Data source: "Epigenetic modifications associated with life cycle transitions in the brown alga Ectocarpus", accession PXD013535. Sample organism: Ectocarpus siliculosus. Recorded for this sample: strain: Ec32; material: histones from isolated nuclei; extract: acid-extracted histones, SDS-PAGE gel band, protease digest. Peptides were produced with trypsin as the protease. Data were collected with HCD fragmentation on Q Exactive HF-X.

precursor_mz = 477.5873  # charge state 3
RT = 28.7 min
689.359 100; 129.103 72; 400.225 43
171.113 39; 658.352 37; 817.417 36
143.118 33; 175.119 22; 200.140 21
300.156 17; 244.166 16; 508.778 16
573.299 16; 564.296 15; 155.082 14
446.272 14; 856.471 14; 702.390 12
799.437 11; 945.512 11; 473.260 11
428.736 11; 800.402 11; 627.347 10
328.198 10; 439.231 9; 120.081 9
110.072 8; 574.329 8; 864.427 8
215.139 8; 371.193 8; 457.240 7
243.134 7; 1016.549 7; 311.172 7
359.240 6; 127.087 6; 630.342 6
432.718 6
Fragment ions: imm H = 110.072, imm F = 120.081, y1-H2O = 129.103, y2 = 244.166, y8 2+ = 432.718, y8 = 864.427
Possible sequences:
#1 KTISHPFSTGMPK (60%)
Neutral mass: 1429.740 Da